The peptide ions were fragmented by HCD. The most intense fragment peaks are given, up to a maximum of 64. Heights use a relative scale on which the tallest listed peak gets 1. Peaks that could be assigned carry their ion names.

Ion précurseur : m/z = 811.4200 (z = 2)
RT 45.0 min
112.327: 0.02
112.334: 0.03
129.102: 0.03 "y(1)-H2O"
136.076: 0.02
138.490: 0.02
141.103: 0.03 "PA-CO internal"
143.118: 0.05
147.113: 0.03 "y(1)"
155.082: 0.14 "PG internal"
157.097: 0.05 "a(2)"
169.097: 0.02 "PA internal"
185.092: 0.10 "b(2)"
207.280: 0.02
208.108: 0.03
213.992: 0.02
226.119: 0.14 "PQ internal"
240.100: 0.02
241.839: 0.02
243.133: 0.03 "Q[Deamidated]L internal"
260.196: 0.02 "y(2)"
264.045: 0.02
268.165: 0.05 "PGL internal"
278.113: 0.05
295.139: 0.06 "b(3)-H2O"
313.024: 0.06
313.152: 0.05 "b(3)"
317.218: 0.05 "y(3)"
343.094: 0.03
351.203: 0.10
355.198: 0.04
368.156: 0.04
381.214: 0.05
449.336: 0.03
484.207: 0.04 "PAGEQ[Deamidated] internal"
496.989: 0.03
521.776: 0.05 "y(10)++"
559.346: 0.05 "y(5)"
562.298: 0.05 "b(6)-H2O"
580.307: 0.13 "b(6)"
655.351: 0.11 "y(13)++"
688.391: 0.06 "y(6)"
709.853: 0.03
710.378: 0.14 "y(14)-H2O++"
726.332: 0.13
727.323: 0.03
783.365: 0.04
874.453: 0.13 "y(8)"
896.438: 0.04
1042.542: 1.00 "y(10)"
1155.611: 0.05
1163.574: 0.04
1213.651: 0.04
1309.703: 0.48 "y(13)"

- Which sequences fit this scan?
  SPQPGLPAGEQ[Deamidated]LEGLK
Confidence in the match: 0.90